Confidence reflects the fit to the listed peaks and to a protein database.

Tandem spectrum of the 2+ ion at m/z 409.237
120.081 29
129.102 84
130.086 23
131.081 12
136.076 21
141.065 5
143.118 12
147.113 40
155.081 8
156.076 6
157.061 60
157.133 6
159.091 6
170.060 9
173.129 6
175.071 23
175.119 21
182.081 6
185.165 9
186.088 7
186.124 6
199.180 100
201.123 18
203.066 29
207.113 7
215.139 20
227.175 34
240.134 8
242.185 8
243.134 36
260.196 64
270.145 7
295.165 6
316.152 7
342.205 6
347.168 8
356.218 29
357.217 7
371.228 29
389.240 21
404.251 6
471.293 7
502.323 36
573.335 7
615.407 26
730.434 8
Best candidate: SDIIEIK, probability 99%
Formula: C36H64N8O13 | Bond coverage: 6 of 6 | Source protein: Electron transfer flavoprotein subunit alpha, mitochondrial (Etfa, Q99LC5) | Residues: 133-139 | Organism: Mus musculus | Peptide ends: one end was not made by the enzyme
Marked peaks: {"y_1-H2O": 129.102, "y_2": 260.196, "y_1": 147.113, "y_4": 502.323, "b_2": 203.066, "internal IIE": 356.218, "y_3-H2O": 371.228, "y_5": 615.407, "a_2": 175.071, "y_1-NH3": 130.086, "y_3": 389.240, "y_2-H2O": 242.185, "y_6": 730.434, "b_3": 316.152, "internal DII": 342.205}

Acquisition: Species: Mus musculus. Sample conditions: material: kidney mitochondrial membranes; genotype: Ndufs4 knockout (-/-); health: Leigh syndrome model; time: age 4-5 weeks. Cleavage enzyme: trypsin. Spectra were recorded on Q Exactive HF using HCD fragmentation.